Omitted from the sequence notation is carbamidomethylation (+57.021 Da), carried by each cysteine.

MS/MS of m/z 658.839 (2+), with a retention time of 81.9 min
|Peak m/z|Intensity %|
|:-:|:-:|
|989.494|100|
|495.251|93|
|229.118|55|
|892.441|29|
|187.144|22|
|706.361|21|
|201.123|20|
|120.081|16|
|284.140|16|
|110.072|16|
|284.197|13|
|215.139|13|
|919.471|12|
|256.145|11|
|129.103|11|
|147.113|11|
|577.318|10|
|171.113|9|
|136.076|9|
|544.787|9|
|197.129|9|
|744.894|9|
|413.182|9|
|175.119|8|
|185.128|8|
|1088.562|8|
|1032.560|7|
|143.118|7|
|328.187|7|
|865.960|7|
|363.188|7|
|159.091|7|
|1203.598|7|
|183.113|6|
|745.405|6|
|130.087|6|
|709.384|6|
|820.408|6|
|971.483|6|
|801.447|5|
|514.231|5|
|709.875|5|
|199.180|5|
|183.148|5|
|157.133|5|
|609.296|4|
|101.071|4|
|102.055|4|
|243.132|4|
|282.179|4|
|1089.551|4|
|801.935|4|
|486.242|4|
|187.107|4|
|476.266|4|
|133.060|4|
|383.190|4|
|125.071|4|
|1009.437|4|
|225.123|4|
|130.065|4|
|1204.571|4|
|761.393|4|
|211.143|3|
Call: unknown
Measured neutral mass: 1315.663 Da

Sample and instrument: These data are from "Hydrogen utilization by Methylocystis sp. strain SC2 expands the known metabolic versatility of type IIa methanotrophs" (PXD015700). Sample: Methylocystis hydrogenophila. The sample: strain: SC2; material: cells. enzyme=trypsin. For these measurements the instrument was Q Exactive.